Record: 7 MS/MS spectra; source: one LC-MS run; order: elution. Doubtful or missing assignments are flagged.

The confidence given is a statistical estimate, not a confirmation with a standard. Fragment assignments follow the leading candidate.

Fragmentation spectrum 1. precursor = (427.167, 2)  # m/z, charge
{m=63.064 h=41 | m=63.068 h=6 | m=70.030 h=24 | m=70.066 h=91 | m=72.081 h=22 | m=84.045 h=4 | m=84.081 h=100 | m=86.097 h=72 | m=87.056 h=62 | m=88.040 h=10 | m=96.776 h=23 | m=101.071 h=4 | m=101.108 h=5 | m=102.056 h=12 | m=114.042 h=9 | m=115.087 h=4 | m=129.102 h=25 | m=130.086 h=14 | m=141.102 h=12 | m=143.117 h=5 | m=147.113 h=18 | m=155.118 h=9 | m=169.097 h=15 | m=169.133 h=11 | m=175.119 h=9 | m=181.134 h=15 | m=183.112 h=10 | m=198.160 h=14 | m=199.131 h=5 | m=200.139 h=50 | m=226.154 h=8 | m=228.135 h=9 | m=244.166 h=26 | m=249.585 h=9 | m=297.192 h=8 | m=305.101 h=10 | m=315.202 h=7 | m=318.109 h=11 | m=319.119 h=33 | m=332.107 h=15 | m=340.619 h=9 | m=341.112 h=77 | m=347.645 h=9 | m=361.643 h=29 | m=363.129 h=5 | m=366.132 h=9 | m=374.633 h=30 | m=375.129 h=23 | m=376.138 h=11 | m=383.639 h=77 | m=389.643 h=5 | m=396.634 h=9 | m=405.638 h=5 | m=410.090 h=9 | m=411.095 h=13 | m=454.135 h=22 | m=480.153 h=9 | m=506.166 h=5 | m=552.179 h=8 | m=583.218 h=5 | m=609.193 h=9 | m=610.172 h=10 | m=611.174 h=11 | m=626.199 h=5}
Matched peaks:
y1 +K	147.113
y2 +P	244.166
y3 +A	315.202
y5 +E[+52.9115]E	626.199
b2 +NL	228.135
b3 +E[+52.9115]	410.090
b5 +EA	610.172
y1-H2O	129.102
y1-NH3	130.086
y2-H2O	226.154
y3-H2O	297.192
a1	87.056
a2	200.139
imm(P)	70.066
imm(E-H2O)	84.045
imm(K-NH3)	84.081
imm(L/I)	86.097
imm(K)	101.108
imm(E)	102.056
Likeliest peptide: NLEEAPK plus an iron(III) ion in place of three protons (+52.911 Da), site not determined
Match confidence: favoured
Other contenders: none found

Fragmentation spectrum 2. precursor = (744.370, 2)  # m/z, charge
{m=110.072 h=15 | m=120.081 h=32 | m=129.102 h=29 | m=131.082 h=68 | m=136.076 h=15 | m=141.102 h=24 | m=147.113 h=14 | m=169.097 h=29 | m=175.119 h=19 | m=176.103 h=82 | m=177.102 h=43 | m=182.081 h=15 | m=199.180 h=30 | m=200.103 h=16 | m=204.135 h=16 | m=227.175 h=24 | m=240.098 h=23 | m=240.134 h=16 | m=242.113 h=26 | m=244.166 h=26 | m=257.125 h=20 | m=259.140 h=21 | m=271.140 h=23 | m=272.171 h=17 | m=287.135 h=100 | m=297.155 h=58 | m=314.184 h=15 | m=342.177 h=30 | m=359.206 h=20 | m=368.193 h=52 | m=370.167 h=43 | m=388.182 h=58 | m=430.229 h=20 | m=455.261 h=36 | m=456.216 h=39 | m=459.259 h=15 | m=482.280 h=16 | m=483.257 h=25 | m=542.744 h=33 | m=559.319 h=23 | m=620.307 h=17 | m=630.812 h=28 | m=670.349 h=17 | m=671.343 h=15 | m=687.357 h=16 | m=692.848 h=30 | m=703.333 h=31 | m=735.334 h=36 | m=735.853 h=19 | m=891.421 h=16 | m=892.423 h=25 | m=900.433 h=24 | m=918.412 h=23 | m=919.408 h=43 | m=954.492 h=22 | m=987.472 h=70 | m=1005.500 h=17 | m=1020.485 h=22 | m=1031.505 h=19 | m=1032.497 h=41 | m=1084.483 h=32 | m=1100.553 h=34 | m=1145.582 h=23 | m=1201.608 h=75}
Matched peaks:
y5	456.216
y7 +TI	670.349
y9 +TE	900.433
y10 +S	987.472
y11 +I	1100.553
y12 +T	1201.608
b2 +[+57.0215]-TQ	287.135
b3 +T	388.182
b12++	671.343
b3-H2O	370.167
b4-H2O	483.257
a1	131.082
a2	259.140
prec-NH3++	735.853
int QTIS	430.229
imm(H)	110.072
Likeliest peptide: [+57.0215]-TQTISTETIHATAG
Match confidence: favoured
Other contenders: none found

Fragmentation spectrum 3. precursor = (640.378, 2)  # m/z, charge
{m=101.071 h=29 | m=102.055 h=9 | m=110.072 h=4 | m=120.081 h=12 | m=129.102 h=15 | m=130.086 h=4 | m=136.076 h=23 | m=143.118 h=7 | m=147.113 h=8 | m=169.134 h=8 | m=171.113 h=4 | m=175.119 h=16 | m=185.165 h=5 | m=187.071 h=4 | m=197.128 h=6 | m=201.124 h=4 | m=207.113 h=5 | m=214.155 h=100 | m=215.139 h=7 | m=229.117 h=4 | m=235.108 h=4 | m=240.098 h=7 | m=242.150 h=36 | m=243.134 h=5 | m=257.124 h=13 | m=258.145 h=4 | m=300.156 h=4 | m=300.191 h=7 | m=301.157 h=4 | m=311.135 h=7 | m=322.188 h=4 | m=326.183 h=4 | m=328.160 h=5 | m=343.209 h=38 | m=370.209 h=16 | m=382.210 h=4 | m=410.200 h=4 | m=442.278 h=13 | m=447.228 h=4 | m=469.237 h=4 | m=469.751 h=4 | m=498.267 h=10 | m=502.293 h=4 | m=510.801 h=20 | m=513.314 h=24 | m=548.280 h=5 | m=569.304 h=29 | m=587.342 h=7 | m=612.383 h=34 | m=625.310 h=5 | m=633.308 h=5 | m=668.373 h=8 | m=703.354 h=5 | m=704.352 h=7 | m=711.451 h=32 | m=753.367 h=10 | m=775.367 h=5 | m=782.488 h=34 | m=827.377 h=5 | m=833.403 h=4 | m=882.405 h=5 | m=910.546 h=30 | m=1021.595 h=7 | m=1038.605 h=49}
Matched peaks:
y1 +R	175.119
y3 +PA	343.209
y4 +V	442.278
y5 +A	513.314
y6 +V	612.383
y7 +V	711.451
y8 +A	782.488
y9 +Q	910.546
y10 +Q	1038.605
b2 +[+57.0215]-AI	242.150
b3 +Q	370.209
b4 +Q	498.267
b5 +A	569.304
b6 +V	668.373
y3-NH3	326.183
a1	101.071
a2	214.155
int AV-CO	143.118
int VP-CO	169.134
int AV	171.113
int VP	197.128
int QQ	257.124
int QQA	328.160
Likeliest peptide: [+57.0215]-AIQQAVVAVPAR
Match confidence: favoured
Other contenders: none found

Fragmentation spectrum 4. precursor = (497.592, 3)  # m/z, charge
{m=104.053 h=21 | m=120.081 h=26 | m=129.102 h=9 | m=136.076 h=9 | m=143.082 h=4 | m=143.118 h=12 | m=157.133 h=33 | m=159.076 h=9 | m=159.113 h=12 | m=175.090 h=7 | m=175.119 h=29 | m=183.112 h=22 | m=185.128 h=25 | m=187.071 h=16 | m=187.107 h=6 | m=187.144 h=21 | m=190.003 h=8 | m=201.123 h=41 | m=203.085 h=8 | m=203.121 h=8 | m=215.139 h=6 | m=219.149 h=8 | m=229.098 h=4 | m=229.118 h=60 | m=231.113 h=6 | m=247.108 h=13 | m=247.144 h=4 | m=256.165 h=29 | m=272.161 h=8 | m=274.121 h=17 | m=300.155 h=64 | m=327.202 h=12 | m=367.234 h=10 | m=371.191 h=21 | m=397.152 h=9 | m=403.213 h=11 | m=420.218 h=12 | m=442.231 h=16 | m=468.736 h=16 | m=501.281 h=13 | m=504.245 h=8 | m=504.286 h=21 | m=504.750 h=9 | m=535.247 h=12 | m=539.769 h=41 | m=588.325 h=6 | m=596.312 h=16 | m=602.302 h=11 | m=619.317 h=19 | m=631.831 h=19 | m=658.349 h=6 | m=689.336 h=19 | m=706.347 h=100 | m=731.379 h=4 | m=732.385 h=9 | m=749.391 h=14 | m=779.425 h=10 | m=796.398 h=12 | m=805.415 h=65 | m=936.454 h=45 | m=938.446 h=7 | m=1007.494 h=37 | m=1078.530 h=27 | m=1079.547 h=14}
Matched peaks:
y1 +R	175.119
y4 +SNK	504.286
y5 +D	619.317
y6 +S	706.347
y7 +V	805.415
y7++	403.213
y8 +M	936.454
y8++	468.736
y9 +A	1007.494
y9++	504.245
y10 +A	1078.530
y10++	539.769
y11++ +L	596.312
y12++ +A	631.831
y13++ +D	689.336
b2 +ID	229.118
b3 +A	300.155
a2	201.123
a3	272.161
int AA	143.082
int AL-CO	157.133
int DA-CO	159.076
int VS-CO	159.113
int AM-CO	175.090
int AL	185.128
int DA	187.071
int VS	187.107
int AM	203.085
int ALA	256.165
int AAM	274.121
int ALAA	327.202
int DALA	371.191
imm(M)	104.053
y9++ iso1	504.750
Likeliest peptide: IDALAAMVSDSNKR
Match confidence: secure
Other contenders: none found
Order not fixed by the main ion series: S11-K13

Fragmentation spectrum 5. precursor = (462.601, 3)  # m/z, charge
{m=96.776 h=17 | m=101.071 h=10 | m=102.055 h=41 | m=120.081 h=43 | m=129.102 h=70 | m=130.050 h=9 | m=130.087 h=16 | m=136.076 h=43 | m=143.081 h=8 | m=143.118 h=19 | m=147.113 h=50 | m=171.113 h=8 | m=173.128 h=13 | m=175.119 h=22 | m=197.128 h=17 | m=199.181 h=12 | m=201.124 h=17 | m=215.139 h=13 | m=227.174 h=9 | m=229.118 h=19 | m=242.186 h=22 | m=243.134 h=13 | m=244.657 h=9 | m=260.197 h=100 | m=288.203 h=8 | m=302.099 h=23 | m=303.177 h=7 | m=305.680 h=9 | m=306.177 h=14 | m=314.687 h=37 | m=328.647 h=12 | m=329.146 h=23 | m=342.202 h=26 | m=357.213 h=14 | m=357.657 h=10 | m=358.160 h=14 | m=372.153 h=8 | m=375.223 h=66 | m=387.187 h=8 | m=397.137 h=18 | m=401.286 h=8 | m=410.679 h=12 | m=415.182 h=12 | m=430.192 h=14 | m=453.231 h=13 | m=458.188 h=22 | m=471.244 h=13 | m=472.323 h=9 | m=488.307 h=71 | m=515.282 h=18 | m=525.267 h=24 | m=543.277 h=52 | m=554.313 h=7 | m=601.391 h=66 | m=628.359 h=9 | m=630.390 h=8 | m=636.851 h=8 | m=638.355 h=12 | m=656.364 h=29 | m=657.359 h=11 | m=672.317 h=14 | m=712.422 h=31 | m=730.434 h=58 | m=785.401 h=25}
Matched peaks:
y1 +K	147.113
y2 +L	260.197
y3 +D	375.223
y4 +I	488.307
y4++	244.657
y5 +L	601.391
y6 +E	730.434
y11++	636.851
b2 +IK	242.186
b3 +D	357.213
b5 +EG	543.277
b6 +I	656.364
b7 +E	785.401
y1-H2O	129.102
y1-NH3	130.087
y6-H2O	712.422
b5-H2O	525.267
b6-H2O	638.355
a5	515.282
int GI-CO	143.118
int GI	171.113
int LI-CO	199.181
int ID-CO	201.124
int IE-CO	215.139
int LI	227.174
int ID	229.118
int IE	243.134
int DEG	302.099
int LID	342.202
int DEGI	415.182
int KDEG	430.192
int ELID	471.244
imm(E)	102.055
Likeliest peptide: IKDEGIELIDLK
Match confidence: secure
Other contenders: none found
Order not fixed by the main ion series: E4-G5

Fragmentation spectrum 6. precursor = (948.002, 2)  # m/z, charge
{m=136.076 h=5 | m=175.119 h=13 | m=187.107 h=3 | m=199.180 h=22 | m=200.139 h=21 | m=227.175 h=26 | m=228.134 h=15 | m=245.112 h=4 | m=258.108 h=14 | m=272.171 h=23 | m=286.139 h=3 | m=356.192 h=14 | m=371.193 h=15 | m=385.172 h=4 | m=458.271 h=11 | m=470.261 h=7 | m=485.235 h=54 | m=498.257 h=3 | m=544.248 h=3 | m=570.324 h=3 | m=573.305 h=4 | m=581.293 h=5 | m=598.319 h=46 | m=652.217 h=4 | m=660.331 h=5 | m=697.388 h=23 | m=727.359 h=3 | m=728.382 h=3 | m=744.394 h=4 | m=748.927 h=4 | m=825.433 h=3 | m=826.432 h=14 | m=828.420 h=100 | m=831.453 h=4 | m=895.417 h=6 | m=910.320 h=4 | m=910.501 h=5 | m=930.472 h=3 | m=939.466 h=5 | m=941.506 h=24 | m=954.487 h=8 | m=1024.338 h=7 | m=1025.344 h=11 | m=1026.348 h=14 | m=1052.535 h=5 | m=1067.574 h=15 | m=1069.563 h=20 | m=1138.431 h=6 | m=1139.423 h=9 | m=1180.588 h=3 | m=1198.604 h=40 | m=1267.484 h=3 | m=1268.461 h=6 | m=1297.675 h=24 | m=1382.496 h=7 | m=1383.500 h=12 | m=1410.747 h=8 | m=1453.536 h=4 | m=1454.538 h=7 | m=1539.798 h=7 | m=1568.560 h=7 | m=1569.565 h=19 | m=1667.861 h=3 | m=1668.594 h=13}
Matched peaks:
y1 +R	175.119
y2 +P	272.171
y4 +SV	458.271
y5 +D	573.305
y6 +S	660.331
y8 +PA	828.420
y9 +L	941.506
y10 +Q	1069.563
y11 +E	1198.604
y12 +V	1297.675
y13 +L	1410.747
y14 +E	1539.798
y15 +Q	1667.861
b2 +[+57.0215]-AV	228.134
b3 +Q	356.192
b4 +E	485.235
b5 +L	598.319
b6 +V	697.388
b7 +E	826.432
b8 +Q	954.487
b9 +L	1067.574
y10-NH3	1052.535
y11-H2O	1180.588
y15-H2O++	825.433
b5-NH3	581.293
a2	200.139
a5	570.324
int SV	187.107
int QE	258.108
int QEL	371.193
int VQEL	470.261
Likeliest peptide: [+57.0215]-AVQELVEQLPASDSVPR
Match confidence: favoured
Other contenders: none found

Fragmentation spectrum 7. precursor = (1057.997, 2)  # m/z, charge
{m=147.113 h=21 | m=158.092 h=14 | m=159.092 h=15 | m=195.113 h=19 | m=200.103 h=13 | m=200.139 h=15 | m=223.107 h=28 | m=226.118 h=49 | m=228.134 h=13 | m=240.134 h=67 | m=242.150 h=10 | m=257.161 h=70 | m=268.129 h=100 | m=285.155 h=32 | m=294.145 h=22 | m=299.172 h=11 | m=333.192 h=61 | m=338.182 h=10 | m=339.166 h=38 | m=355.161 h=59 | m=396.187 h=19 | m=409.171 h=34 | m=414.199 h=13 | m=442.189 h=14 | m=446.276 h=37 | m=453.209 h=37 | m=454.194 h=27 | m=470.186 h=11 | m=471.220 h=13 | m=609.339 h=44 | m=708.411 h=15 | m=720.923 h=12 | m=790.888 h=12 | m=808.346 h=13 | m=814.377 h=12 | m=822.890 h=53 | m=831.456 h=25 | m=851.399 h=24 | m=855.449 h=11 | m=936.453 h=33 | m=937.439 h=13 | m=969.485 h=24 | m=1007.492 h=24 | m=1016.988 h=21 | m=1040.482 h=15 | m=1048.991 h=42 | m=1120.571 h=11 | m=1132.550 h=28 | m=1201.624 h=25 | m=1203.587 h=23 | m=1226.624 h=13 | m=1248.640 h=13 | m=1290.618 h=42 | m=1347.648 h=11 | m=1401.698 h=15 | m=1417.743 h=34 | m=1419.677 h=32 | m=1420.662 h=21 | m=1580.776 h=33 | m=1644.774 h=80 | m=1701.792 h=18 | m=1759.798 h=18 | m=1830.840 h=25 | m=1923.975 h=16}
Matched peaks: none
Likeliest peptide: none found

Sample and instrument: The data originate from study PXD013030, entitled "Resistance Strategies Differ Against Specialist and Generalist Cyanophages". Sample details: organism: Synechococcus; treatment: cyanophage infection. The peptides result from digestion with trypsin. The mass spectrometer used was Q Exactive, with HCD as the fragmentation method.